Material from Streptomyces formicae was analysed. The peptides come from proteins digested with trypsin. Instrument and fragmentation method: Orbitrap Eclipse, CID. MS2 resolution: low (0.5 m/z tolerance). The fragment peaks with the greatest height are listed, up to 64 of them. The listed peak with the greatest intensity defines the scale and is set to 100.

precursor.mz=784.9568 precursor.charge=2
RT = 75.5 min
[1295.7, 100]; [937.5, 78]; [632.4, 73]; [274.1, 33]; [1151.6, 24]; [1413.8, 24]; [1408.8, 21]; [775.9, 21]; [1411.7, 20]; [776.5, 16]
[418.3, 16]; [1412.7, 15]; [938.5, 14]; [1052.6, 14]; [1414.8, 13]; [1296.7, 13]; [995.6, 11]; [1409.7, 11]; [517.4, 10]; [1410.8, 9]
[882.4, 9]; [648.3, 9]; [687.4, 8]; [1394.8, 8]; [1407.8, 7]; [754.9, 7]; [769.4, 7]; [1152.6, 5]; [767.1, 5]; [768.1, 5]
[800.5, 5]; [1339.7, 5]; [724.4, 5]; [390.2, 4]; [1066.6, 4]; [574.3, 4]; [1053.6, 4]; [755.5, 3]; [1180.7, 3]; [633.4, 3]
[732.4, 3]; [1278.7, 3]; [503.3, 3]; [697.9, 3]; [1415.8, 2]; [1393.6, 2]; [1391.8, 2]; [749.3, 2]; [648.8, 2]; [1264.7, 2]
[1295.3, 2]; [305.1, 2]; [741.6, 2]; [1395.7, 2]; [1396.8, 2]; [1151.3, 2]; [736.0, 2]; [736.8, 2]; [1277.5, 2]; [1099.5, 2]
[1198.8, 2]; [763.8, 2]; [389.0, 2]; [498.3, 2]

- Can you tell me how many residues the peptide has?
  Peptide length = 11 residues.

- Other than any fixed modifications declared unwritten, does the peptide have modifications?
  Yep: a TMTpro tag on the N-terminus.

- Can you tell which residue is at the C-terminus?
  Arginine, symbol R.

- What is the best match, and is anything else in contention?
  [TMTpro]-LVDHLLANDVR - secure, 99%

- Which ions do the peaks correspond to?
  274.1,y_2
503.3,y_4
574.3,y_5
687.4,y_6
800.5,y_7
937.5,y_8
1052.6,y_9
1151.6,y_10
418.3,b_1
517.4,b_2
632.4,b_3
769.4,b_4
882.4,b_5
995.6,b_6
1066.6,b_7
1180.7,b_8
1295.7,b_9
648.3,b_9(2+)
1394.8,b_10
697.9,b_10(2+)
1278.7,b_9-NH3
390.2,a_1
775.9,p-H2O(2+)
633.4,b_3+i
938.5,y_8+i
1053.6,y_9+i
1152.6,y_10+i
1296.7,b_9+i
1395.7,b_10+i

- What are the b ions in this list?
  b1, b2, b3, b4, b5, b6, b7, b8, b9 and b10.